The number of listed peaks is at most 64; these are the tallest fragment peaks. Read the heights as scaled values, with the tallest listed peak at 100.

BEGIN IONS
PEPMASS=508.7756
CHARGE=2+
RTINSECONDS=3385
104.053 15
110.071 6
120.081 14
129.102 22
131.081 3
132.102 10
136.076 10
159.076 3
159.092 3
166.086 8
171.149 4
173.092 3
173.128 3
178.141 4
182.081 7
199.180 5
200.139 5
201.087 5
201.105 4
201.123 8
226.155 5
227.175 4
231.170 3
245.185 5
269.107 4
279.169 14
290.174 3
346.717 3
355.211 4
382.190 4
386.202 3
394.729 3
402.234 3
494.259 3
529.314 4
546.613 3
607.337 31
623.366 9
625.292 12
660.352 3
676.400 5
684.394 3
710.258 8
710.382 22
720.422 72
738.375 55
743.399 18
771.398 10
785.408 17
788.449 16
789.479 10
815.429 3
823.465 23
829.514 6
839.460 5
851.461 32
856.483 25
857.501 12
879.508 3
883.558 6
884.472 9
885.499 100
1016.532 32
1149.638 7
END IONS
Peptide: MPKMHLLF - very high, 99%
Mass error: +1.9 ppm
Cleavages seen: 7 of 7
Measured neutral mass: 1015.537 Da
Order not fixed by the main ion series: none
Fragment ions: 104.053 -> immonium M; 110.071 -> immonium H; 120.081 -> immonium F; 166.086 -> y1; 201.105 -> a2; 279.169 -> y2; 382.190 -> internal-MHL; 394.729 -> y6(2+); 529.314 -> y4; 607.337 -> internal-PKMHL; 625.292 -> b5; 660.352 -> y5; 710.382 -> a6; 720.422 -> internal-PKMHLL; 738.375 -> b6; 788.449 -> y6; 823.465 -> a7; 851.461 -> b7; 885.499 -> y7

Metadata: Taxon: Homo sapiens. Note that the peptides were measured with no protease digestion. For these measurements the instrument was Orbitrap Fusion Lumos.